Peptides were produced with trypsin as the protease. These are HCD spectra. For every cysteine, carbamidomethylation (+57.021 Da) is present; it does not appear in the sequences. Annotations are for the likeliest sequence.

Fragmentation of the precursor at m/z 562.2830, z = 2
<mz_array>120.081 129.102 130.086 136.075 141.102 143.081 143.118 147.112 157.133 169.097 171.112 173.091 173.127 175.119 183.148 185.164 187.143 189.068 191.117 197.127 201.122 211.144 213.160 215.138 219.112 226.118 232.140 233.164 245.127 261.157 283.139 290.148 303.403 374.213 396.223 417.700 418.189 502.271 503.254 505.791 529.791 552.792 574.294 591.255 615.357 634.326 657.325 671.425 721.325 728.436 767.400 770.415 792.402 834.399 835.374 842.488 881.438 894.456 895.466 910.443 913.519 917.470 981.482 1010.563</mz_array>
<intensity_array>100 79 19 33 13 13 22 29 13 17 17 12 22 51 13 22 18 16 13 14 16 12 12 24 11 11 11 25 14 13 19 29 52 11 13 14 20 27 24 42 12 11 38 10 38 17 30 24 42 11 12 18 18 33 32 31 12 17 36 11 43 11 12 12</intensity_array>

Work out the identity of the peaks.
175.119 is y1 +R; 503.254 is y4 +NVD; 574.294 is y5 +A; 721.325 is y6 +M[Oxidation]; 834.399 is y7 +L; 981.482 is y8 +F; 143.081 is b2 +AA; 290.148 is b3 +F; 657.325 is y6-CH4SO; 770.415 is y7-CH4SO; 120.081 is F immonium

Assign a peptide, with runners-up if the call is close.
{"AAFLM[Oxidation]ANVDR": "almost certain, 99%"}

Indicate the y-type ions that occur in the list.
y1, y4, y5, y6, y7 and y8.